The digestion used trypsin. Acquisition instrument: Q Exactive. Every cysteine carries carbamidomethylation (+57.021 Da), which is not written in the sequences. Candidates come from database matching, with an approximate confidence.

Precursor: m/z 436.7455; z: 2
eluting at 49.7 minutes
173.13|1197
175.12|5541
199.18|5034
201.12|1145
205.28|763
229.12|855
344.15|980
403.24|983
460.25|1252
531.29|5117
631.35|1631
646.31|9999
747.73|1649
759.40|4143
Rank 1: ILDAVADR
Confidence in the match: very high
Chemical formula: C37H65N11O13
Calculated mass: 871.4763 Da
Precursor mass error: +0.1 ppm
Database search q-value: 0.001
Stretches of unproven order: V5-D7
Marked peaks:
| m/z | ion |
|---|---|
| 175.12 | y1 |
| 199.18 | a2 |
| 201.12 | LD-CO internal |
| 229.12 | LD internal |
| 344.15 | y3-NH3 |
| 460.25 | y4 |
| 531.29 | y5 |
| 646.31 | y6 |
| 759.40 | y7 |